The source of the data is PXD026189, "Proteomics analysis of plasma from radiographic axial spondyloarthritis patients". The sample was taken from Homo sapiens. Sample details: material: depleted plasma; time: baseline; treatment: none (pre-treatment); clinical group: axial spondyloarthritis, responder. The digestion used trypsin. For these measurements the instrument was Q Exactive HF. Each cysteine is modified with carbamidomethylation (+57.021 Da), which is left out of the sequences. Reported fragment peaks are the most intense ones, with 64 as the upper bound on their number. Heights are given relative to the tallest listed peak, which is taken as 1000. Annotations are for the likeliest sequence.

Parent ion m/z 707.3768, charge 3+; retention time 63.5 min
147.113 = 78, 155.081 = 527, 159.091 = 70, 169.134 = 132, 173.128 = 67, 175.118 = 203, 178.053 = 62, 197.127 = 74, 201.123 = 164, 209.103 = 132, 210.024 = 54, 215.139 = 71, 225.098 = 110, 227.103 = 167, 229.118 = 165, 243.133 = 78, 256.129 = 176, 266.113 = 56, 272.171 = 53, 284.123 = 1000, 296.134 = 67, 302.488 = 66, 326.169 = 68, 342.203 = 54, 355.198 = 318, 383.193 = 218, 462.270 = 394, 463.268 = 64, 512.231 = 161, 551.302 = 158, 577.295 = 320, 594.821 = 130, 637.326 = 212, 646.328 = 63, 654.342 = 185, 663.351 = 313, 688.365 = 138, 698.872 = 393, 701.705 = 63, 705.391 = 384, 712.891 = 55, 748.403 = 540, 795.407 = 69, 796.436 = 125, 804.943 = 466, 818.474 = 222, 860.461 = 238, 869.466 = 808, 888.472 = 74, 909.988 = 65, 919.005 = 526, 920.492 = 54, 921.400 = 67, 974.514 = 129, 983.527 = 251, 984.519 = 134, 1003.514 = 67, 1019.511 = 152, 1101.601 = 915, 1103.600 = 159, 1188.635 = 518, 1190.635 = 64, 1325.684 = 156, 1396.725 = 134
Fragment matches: {"175.118": "y1 +R", "462.270": "y4 +SLS", "577.295": "y5 +D", "705.391": "y6 +K", "818.474": "y7 +L", "1101.601": "y9 +PW", "551.302": "y9(2+)", "1188.635": "y10 +S", "594.821": "y10(2+)", "1325.684": "y11 +H", "663.351": "y11(2+)", "1396.725": "y12 +A", "698.872": "y12(2+)", "748.403": "y13(2+) +V", "804.943": "y14(2+) +L", "869.466": "y15(2+) +Q[+0.9840]", "919.005": "y16(2+) +V", "983.527": "y17(2+) +E", "155.081": "b2 +GP", "284.123": "b3 +E", "383.193": "b4 +V", "512.231": "b5 +Q[+0.9840]", "1019.511": "b10", "688.365": "y6-NH3", "654.342": "y11-H2O(2+)", "796.436": "y14-NH3(2+)", "860.461": "y15-H2O(2+)", "909.988": "y16-H2O(2+)", "974.514": "y17-H2O(2+)", "266.113": "b3-H2O", "256.129": "a3", "355.198": "a4", "701.705": "parent-NH3(3+)", "173.128": "SL-CO internal", "201.123": "SL internal", "209.103": "AH internal", "215.139": "Q[+0.9840]L-CO internal", "225.098": "HS internal", "227.103": "PE internal", "229.118": "EV internal", "243.133": "Q[+0.9840]L internal", "296.134": "AHS internal", "326.169": "PEV internal", "342.203": "VQ[+0.9840]L internal", "159.091": "immonium W"}
Top hit: GPEVQ[+0.9840]LVAHSPWLKDSLSR, probability 99%
Modifications: deamidation on Q5
Calculated monoisotopic mass: 2119.1062 Da
Precursor error: +1.1 ppm
Intensity explained: 88%
Backbone bonds with an ion: 14 of 18
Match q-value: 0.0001
Measured neutral mass: 2119.109 Da
Residues whose order the peaks leave open: G1-P2, P11-W12, S16-S18